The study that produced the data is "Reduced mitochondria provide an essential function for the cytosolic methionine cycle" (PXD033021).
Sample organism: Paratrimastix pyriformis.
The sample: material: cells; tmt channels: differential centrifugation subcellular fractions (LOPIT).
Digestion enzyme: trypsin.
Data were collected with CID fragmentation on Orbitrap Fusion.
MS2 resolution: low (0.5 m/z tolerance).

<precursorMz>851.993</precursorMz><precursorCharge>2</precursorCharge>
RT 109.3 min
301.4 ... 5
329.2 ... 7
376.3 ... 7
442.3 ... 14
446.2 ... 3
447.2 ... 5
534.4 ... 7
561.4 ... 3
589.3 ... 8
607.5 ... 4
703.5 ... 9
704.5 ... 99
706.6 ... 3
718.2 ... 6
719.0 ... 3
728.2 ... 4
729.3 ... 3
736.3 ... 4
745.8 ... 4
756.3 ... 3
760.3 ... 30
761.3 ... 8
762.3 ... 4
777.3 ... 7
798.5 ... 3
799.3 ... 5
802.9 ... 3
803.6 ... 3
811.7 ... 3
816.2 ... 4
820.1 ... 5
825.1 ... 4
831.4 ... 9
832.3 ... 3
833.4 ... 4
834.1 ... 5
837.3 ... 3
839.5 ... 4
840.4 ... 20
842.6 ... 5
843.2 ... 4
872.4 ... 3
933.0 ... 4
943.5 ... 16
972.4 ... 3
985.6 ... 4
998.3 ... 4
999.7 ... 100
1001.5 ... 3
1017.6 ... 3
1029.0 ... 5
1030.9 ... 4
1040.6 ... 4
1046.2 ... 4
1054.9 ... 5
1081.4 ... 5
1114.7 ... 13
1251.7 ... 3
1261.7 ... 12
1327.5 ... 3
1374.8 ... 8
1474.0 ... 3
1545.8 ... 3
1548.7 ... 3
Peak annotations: 376.3 is y1; 447.2 is y2; 534.4 is y3; 760.3 is y5; 831.4 is y6; 999.7 is y8; 1114.7 is y9; 1261.7 is y10; 1374.8 is y11; 329.2 is b1; 442.3 is b2; 589.3 is b3; 704.5 is b4; 872.4 is b6; 943.5 is b7; 1040.6 is b8; 301.4 is a1; 561.4 is a3; 761.3 is y5 iso1; 832.3 is y6 iso1
Top candidate: [TMT6plex]-VLFDPAAPESAK[TMT6plex] [confident, 99%]
Modified residues: a TMT 6/10/11-plex tag on the N-terminus and a TMT 6/10/11-plex tag on K12; Formula: C73[13C]8H129N15[15N]2O22; Explained intensity: 65%; Bonds covered: 10 of 11; Protein: Coagulation factor 5/8 type protein (PAPYR_6079, A0ABQ8UG62); Position in protein: 209-220; Taxon: Paratrimastix pyriformis; Precursor neutral mass: 1701.971 Da; Order not shown by the fragments: P5-A6